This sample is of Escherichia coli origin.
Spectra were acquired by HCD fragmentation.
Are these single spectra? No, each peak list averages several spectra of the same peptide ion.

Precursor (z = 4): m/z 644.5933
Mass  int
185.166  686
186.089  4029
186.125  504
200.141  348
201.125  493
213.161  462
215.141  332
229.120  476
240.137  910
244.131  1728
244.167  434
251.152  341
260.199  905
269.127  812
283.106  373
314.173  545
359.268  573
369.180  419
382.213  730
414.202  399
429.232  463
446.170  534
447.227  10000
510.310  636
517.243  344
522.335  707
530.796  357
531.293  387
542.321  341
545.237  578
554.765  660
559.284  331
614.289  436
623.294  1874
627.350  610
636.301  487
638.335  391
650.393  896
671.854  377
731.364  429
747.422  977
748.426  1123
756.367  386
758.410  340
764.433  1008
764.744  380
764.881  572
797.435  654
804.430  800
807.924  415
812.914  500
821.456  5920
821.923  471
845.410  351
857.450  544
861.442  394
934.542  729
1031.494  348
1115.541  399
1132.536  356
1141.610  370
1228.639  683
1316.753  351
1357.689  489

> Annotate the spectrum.
- y(2)+ +LK, 260.199
- y(3)+ +V, 359.268
- y(4)+ +Y, 522.335
- y(6)+ +GA, 650.393
- y(7)+ +N, 764.433
- y(8)+ +G, 821.456
- y(9)+ +I, 934.542
- y(22)+++, 797.435
- b(2)+ +AN, 186.089
- b(4)+ +VE, 414.202
- b(8)+, 845.410
- b(9)+ +W, 1031.494
- b(10)+ +T, 1132.536
- b(12)+ +KP, 1357.689
- b(14)++ +GN, 764.881
- y(8)-NH3+, 804.430
- b(14)-NH3++, 756.367
- b(15)-NH3++, 812.914
- int PGN, 269.127
- int PGNL, 382.213

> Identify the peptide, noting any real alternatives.
ANVESSKEWTKPGNLIGNGAYVLK, almost certain

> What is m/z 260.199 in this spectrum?
Peak m/z 260.199 -> y(2)+: the last 2 residues (LK), charge 1+.

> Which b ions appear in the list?
b2, b4, b8, b9, b10, b12 and b14.

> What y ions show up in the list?
y2, y3, y4, y6, y7, y8, y9 and y22.